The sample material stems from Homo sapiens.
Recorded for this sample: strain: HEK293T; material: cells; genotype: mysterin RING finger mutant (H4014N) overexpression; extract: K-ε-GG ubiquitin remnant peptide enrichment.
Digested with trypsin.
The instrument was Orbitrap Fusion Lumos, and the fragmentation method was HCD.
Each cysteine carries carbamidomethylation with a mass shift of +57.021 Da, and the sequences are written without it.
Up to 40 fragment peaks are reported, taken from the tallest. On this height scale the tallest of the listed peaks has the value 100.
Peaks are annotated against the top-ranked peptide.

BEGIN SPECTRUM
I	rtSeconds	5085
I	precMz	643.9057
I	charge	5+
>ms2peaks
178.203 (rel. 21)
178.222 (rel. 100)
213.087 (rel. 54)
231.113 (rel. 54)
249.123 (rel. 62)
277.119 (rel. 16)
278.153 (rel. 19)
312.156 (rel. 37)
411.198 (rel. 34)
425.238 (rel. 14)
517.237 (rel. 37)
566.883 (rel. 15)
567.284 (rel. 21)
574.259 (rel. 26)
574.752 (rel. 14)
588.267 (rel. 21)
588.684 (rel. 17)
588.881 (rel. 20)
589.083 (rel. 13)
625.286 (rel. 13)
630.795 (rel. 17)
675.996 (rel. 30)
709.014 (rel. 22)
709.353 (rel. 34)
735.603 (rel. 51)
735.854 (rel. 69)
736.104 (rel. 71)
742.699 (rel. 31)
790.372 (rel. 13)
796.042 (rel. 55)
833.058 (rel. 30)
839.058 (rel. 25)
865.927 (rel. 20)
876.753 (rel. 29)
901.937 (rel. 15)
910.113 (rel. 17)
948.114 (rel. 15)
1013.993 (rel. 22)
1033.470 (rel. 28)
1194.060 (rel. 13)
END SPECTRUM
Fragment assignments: {"int. PD": 213.087, "a_2": 249.123, "b_2": 277.119, "y_2": 278.153, "int. PDV": 312.156, "y_6^2+": 411.198, "int. PDVL": 425.238, "y_8^2+": 517.237, "y_9^2+": 574.259, "b_5": 588.267, "y_24^5+": 588.684, "y_24^5+ isotope": 588.881, "y_24^5+ 2nd isotope": 589.083, "y_10^2+": 630.795, "y_16^3+": 675.996, "y_17^3+": 709.014, "y_17^3+ isotope": 709.353, "y_18^3+": 742.699, "y_19^3+": 796.042, "y_20^3+": 839.058, "y_13^2+": 865.927, "y_21^3+": 876.753, "y_23^3+": 948.114, "y_8": 1033.470}
Peptide call: EFPDVLECTVSHAVEK(+114.04)INPDEREEMK
Conf.: 0.99
Other possibilities: n/a
Calculated mass: 3214.4911 Da
Precursor mass error: +0.3 ppm
Bond coverage: 14 of 25
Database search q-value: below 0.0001
Protein match: Glutamate--cysteine ligase regulatory subunit (GCLM, P48507)
Location: 65-90
Protein's organism: Homo sapiens
Observed mass: 3214.492 Da
Residues whose order the peaks leave open: E1-F2, D4-V5, S11-A13, V14-K16, P19-D20, E21-E24, M25-K26